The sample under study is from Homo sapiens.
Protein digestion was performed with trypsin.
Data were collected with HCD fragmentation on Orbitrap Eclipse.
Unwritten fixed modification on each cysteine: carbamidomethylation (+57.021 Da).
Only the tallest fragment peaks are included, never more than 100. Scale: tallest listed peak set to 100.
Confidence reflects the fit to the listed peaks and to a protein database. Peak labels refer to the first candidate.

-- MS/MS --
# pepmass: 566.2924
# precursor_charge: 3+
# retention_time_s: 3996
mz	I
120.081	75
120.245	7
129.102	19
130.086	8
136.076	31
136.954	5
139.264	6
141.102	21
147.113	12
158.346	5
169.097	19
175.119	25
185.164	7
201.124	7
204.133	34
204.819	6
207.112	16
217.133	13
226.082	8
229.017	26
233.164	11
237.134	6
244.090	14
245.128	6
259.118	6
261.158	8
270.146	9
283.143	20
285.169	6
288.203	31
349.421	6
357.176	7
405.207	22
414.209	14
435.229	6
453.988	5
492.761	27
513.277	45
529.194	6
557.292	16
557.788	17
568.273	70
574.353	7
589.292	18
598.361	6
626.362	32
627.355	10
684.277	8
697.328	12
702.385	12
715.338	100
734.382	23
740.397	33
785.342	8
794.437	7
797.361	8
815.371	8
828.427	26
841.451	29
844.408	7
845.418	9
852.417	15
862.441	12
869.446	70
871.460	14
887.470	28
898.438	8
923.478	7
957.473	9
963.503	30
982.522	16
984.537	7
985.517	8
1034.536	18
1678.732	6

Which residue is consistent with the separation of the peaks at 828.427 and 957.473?
Peak-to-peak difference 129.046; matches glutamate (E), residue mass 129.043.

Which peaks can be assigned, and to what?
120.081 immonium F
136.076 immonium Y
175.119 y1
233.164 int LF-CO
261.158 int LF
285.169 b2
357.176 int QEV
405.207 y3
414.209 b3
435.229 b7²⁺
513.277 b4
568.273 y4
626.362 b5
697.328 y5-H2O
715.338 y5
740.397 b6
828.427 y6
841.451 a7
852.417 b7-NH3
869.446 b7
957.473 y7
982.522 b8

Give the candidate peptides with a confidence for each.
{"RQEVINELFYTER": "secure, 99%"}